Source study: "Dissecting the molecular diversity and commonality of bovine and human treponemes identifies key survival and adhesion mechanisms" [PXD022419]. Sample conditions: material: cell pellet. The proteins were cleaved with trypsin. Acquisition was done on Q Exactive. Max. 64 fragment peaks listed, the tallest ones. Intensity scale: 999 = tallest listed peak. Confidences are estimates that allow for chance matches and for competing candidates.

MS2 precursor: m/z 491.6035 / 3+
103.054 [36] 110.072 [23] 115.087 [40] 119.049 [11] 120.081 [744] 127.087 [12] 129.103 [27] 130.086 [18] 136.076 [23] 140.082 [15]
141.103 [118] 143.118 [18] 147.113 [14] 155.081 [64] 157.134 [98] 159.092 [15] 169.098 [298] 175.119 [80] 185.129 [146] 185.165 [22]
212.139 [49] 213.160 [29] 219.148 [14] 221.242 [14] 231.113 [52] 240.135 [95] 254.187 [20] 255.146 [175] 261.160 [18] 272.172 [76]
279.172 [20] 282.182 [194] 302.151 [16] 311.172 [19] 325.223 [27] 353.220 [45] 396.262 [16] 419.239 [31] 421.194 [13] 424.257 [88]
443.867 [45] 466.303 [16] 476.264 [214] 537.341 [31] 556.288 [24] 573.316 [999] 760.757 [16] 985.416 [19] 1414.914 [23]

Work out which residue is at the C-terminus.
Arginine, i.e. R.

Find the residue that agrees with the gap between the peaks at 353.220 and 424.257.
The interval measures 71.037 and matches alanine (A), residue mass 71.037.

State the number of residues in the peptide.
It has 14 residues.

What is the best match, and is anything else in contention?
LAAPAIFTDPGFPR (98%)

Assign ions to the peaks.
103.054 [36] [n/a] 110.072 [23] [n/a] 115.087 [40] [n/a] 119.049 [11] [n/a] 120.081 [744] [imm F] 127.087 [12] [internal PG-CO] 129.103 [27] [n/a] 130.086 [18] [n/a] 136.076 [23] [n/a] 140.082 [15] [n/a]
141.103 [118] [internal AP-CO] 143.118 [18] [n/a] 147.113 [14] [n/a] 155.081 [64] [internal PG] 157.134 [98] [a2] 159.092 [15] [n/a] 169.098 [298] [internal AP] 175.119 [80] [y1] 185.129 [146] [b2] 185.165 [22] [n/a]
212.139 [49] [n/a] 213.160 [29] [n/a] 219.148 [14] [n/a] 221.242 [14] [n/a] 231.113 [52] [n/a] 240.135 [95] [internal AAP] 254.187 [20] [n/a] 255.146 [175] [y2-NH3] 261.160 [18] [internal IF] 272.172 [76] [y2]
279.172 [20] [n/a] 282.182 [194] [internal PAI] 302.151 [16] [internal PGF] 311.172 [19] [internal AAPA] 325.223 [27] [a4] 353.220 [45] [b4] 396.262 [16] [a5] 419.239 [31] [y3] 421.194 [13] [n/a] 424.257 [88] [b5]
443.867 [45] [n/a] 466.303 [16] [n/a] 476.264 [214] [y4] 537.341 [31] [b6] 556.288 [24] [y5-NH3] 573.316 [999] [y5] 760.757 [16] [n/a] 985.416 [19] [n/a] 1414.914 [23] [n/a]

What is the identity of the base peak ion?
m/z: 573.316 | Ion: y5 | Description: the last 5 residues (PGFPR), charge 1+

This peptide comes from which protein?
Ketosynthase family 3 (KS3) domain-containing protein (HMPREF9195_00727, A0AA87NND1, Treponema medium), residues 50 to 63.

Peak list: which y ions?
y1, y2, y3, y4 and y5.